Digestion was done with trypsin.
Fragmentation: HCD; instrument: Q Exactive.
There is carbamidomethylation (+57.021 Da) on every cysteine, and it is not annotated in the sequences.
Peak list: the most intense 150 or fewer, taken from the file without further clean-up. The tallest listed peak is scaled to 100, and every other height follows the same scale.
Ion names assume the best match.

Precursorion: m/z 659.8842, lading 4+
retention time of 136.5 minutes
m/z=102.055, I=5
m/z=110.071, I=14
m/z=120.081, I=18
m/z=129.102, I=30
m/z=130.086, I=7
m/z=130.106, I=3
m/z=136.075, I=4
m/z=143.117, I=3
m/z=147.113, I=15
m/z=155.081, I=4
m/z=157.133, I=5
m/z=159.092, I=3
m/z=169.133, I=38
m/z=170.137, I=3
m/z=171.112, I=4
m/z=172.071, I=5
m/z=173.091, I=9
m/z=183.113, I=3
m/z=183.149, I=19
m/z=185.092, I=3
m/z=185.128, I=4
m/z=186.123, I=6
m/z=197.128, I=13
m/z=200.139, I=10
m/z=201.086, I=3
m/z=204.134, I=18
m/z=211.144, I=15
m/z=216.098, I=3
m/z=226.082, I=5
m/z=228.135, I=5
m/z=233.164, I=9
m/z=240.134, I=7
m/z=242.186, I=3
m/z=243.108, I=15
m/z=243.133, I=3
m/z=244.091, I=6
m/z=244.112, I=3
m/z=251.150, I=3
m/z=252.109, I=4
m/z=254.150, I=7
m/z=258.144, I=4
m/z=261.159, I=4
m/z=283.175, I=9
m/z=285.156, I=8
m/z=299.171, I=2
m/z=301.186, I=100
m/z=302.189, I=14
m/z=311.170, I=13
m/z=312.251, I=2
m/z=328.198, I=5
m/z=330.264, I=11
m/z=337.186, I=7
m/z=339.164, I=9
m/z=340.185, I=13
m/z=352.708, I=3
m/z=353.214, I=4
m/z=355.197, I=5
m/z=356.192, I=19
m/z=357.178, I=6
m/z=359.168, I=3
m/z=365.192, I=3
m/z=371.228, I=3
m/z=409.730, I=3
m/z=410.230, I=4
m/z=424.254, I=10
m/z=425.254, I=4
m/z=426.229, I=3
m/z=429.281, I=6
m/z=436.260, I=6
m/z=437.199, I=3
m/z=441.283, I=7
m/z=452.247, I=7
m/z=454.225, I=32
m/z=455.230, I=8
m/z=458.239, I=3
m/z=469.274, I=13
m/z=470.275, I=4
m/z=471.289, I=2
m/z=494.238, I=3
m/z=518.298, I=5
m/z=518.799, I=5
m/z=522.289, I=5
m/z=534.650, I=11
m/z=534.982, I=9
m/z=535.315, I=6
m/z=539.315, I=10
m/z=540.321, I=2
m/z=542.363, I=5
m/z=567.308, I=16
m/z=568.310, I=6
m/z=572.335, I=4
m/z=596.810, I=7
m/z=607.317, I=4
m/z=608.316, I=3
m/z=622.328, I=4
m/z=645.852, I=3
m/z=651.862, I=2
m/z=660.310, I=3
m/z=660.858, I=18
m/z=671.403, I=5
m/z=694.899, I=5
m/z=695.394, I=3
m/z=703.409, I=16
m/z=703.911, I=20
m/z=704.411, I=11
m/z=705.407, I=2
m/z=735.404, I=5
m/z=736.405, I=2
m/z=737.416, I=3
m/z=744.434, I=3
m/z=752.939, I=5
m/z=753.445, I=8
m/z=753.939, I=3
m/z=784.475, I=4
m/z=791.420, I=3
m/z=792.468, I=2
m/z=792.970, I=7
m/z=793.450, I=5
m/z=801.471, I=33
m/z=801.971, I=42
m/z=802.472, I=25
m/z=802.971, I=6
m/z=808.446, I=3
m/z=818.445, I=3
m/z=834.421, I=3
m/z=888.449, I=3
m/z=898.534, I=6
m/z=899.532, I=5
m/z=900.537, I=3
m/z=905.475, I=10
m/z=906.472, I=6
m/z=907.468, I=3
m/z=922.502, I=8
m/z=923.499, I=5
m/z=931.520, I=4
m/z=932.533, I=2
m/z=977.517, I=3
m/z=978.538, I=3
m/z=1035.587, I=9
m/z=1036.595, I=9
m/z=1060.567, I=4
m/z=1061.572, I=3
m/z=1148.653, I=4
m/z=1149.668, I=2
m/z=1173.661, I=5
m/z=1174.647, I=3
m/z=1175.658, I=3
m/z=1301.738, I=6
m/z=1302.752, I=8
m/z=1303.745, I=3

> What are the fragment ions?
102.055  imm. E
110.071  imm. H
129.102  y_1-H2O
130.086  y_1-NH3
130.106  y_1-H2O iso1
143.117  a_2
147.113  y_1
171.112  b_2
186.123  y_2-H2O
204.134  y_2
240.134  internal VGT-H2O
243.108  internal GNA
244.112  internal GNA iso1
254.150  internal PVG
258.144  internal VGT
283.175  y_3-H2O
285.156  b_3
299.171  internal NAL
301.186  y_3
302.189  y_3 iso1
328.198  a_4
339.164  b_4-NH3
340.185  internal PLE
353.214  internal ELK-H2O
355.197  internal PVGT
356.192  b_4
357.178  internal LEN
365.192  internal IHN
371.228  internal ELK
424.254  internal NIPV
425.254  internal NIPV iso1
429.281  y_4
441.283  a_5
452.247  b_5-NH3
454.225  internal PLEN
455.230  internal PLEN iso1
469.274  b_5
470.275  b_5 iso1
494.238  internal HNIE
518.298  y_9²⁺
518.799  y_9²⁺ iso1
534.650  y_15³⁺
534.982  y_15³⁺ iso1
535.315  y_15³⁺ iso2
542.363  y_5
567.308  internal PLENI
568.310  internal PLENI iso1
671.403  y_6
694.899  y_13-NH3²⁺
703.409  y_13²⁺
703.911  y_13²⁺ iso1
704.411  y_13²⁺ iso2
744.434  y_14-NH3²⁺
752.939  y_14²⁺
753.445  y_14²⁺ iso1
791.420  b_8-NH3
792.468  y_15-H2O²⁺
801.471  y_15²⁺
801.971  y_15²⁺ iso1
802.472  y_15²⁺ iso2
802.971  y_15²⁺ iso3
808.446  b_8
898.534  y_8
899.532  y_8 iso1
900.537  y_8 iso2
905.475  b_9-NH3
906.472  b_9-NH3 iso1
907.468  b_9-NH3 iso2
922.502  b_9
923.499  b_9 iso1
1035.587  b_10
1036.595  b_10 iso1

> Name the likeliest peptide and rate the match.
IGNALPLENIPVGTVIHNIELKPGK
Posterior probability: 99%

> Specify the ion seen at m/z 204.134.
m/z 204.134 represents y_2, namely the last 2 residues (GK), charge 1+.

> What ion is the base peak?
m/z 301.186 is due to y_3, that is, the last 3 residues (PGK), charge 1+.

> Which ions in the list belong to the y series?
y1, y2, y3, y4, y5, y6, y8, y9, y13, y14 and y15.